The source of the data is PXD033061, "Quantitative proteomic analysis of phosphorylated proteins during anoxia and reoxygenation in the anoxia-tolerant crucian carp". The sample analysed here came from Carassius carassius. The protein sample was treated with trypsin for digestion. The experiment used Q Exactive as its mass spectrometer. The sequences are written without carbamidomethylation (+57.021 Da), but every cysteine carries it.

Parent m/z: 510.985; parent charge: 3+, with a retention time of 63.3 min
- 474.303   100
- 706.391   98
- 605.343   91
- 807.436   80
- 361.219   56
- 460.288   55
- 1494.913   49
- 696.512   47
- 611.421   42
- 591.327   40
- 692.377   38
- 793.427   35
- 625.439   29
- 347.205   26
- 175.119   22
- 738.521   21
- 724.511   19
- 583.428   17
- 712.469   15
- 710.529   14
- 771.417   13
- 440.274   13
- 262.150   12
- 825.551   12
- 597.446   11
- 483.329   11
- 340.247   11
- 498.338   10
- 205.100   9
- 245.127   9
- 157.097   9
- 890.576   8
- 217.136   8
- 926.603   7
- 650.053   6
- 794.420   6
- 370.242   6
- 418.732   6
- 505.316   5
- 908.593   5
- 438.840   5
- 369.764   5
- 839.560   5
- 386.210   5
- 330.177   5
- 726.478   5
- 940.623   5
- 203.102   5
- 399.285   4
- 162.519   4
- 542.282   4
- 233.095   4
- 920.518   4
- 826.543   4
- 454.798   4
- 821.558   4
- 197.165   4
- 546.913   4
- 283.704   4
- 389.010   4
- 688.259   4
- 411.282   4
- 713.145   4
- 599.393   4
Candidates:
  KLKGAILTTMLVSR	near certain
Mods: none
Elemental formula: C68H127N19O18S
Calculated monoisotopic mass: 1529.9327 Da
Intensity explained: 56%
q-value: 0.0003
Observed mass: 1529.933 Da
Residues the ladder does not order: K1-A5
Peak assignments:
- 474.303   100 (y4+)
- 706.391   98 (y6+)
- 605.343   91 (y5+)
- 807.436   80 (y7+)
- 361.219   56 (y3+)
- 460.288   55 (unassigned)
- 1494.913   49 (unassigned)
- 696.512   47 (a7+)
- 611.421   42 (b6+)
- 591.327   40 (unassigned)
- 692.377   38 (unassigned)
- 793.427   35 (unassigned)
- 625.439   29 (unassigned)
- 347.205   26 (unassigned)
- 175.119   22 (y1+)
- 738.521   21 (unassigned)
- 724.511   19 (b7+)
- 583.428   17 (a6+)
- 712.469   15 (unassigned)
- 710.529   14 (unassigned)
- 771.417   13 (unassigned)
- 440.274   13 (unassigned)
- 262.150   12 (y2+)
- 825.551   12 (b8+)
- 597.446   11 (unassigned)
- 483.329   11 (unassigned)
- 340.247   11 (unassigned)
- 498.338   10 (b5+)
- 205.100   9 (TM-CO internal)
- 245.127   9 (y2-NH3+)
- 157.097   9 (unassigned)
- 890.576   8 (unassigned)
- 217.136   8 (unassigned)
- 926.603   7 (b9+)
- 650.053   6 (unassigned)
- 794.420   6 (unassigned)
- 370.242   6 (LKGA internal)
- 418.732   6 (unassigned)
- 505.316   5 (unassigned)
- 908.593   5 (b9-H2O+)
- 438.840   5 (unassigned)
- 369.764   5 (unassigned)
- 839.560   5 (unassigned)
- 386.210   5 (unassigned)
- 330.177   5 (unassigned)
- 726.478   5 (unassigned)
- 940.623   5 (unassigned)
- 203.102   5 (TT internal)
- 399.285   4 (unassigned)
- 162.519   4 (unassigned)
- 542.282   4 (unassigned)
- 233.095   4 (TM internal)
- 920.518   4 (y8+)
- 826.543   4 (unassigned)
- 454.798   4 (b9-H2O++)
- 821.558   4 (unassigned)
- 197.165   4 (unassigned)
- 546.913   4 (unassigned)
- 283.704   4 (unassigned)
- 389.010   4 (unassigned)
- 688.259   4 (unassigned)
- 411.282   4 (unassigned)
- 713.145   4 (unassigned)
- 599.393   4 (unassigned)